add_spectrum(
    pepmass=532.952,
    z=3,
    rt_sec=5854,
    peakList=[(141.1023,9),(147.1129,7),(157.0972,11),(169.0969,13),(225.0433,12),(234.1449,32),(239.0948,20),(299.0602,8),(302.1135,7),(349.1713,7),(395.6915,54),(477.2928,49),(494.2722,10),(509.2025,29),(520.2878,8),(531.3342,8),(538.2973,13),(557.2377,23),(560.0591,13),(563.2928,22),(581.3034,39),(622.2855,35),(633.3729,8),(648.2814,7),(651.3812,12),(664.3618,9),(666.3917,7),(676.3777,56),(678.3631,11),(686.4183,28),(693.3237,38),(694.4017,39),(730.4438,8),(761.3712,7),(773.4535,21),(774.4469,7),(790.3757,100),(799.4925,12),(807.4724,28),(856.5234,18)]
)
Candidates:
1. (+43.01)-LLSHSLLPALC(+57.02)DSK (very strong, 99%)
Calculated monoisotopic mass: 1595.8341 Da; Share of listed intensity explained: 61%; Cleavages seen: 10 of 13; Protein match: DNA repair nuclease/redox regulator APEX1 (APEX1, P27695); Taxon: Homo sapiens; Measured neutral mass: 1595.834 Da
Fragment matches:
790.3757: y7
676.3777: b6-18
395.6915: y7^2+
581.3034: b5
693.3237: y6
622.2855: y5
234.1449: y2
509.2025: y4
807.4724: b7
557.2377: internal-PALC(+57.02)D
563.2928: b5-18
169.0969: internal-PA
157.0972: b1
494.2722: b4
141.1023: internal-PA-28
349.1713: y3
147.1129: y1

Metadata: The specimen is from Homo sapiens. The method of fragmentation was HCD.